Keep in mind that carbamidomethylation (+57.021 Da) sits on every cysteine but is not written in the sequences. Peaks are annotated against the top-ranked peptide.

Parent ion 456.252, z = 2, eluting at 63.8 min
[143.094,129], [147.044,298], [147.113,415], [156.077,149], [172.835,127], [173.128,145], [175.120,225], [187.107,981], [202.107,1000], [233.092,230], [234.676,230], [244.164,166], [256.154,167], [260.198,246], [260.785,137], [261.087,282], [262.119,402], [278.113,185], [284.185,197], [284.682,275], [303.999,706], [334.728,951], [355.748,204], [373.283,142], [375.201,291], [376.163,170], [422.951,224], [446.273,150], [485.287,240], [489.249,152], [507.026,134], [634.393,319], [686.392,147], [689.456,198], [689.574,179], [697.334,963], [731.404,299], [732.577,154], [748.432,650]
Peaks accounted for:
ion	m/z
y_1 +K	147.113
y_2 +I	260.198
y_3 +I	373.283
y_4 2+ +N	244.164
y_5 +F	634.393
y_6 +N	748.432
b_2 +YN	278.113
y_6-NH3	731.404
b_2-NH3	261.087
internal-FNI	375.201
internal-NFN	376.163
internal-NFNI	489.249
Leading candidate: YNFNIIK
Probability: 99%
PTMs: none; Formula: C44H66N10O11; Calculated mass: 910.4913 Da; Cleavages seen: 6 of 6; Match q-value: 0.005; Protein match: Peripherin 2-like b (prph2lb, A9JRF5); Location: 317-323; Protein's organism: Danio rerio; Neutral mass: 910.489 Da; Residues the ladder does not order: none

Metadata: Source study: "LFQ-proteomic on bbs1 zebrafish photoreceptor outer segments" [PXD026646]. Sample from Danio rerio. The sample: material: photoreceptor outer segments (retina); genotype: wild type sibling; time: adult, 5 months; extract: sucrose gradient enriched outer segments. The protease used was trypsin. How were the spectra acquired? On Q Exactive HF, using HCD.